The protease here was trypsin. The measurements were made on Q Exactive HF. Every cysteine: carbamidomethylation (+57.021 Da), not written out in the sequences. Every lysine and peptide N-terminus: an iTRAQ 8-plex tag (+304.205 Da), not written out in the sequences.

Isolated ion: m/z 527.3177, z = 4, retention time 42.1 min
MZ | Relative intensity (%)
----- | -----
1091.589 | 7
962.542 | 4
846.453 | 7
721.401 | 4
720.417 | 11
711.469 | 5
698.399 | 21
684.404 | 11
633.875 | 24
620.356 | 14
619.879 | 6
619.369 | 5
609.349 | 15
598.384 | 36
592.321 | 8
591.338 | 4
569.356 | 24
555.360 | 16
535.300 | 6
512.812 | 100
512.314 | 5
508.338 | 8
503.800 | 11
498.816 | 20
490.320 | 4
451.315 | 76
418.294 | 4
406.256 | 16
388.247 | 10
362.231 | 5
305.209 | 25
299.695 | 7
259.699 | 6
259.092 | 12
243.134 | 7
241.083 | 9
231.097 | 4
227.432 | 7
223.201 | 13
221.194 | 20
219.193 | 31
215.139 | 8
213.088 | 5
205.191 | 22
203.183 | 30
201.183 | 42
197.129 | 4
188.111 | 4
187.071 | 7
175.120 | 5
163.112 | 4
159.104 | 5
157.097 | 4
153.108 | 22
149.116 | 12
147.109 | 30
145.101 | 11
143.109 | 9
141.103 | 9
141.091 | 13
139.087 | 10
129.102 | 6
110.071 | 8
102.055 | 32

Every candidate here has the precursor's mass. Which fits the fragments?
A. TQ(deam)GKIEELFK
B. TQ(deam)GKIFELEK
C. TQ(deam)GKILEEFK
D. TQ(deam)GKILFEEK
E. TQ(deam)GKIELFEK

Final answer: A, TQ(deam)GKIEELFK. Match counts for b and y ions: 11 for A, 6 for B, 8 for C, 6 for D and 7 for E.

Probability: 99%
Fragment assignments: [(102.055, "immonium E"), (299.695, "y2++"), (305.209, "whole tag"), (406.256, "b1"), (451.315, "y1"), (512.812, "b4++"), (535.300, "b2"), (569.356, "b5++"), (592.321, "b3"), (598.384, "y2"), (619.369, "internal Q(deam)GK"), (633.875, "b6++"), (698.399, "b7++"), (711.469, "y3")]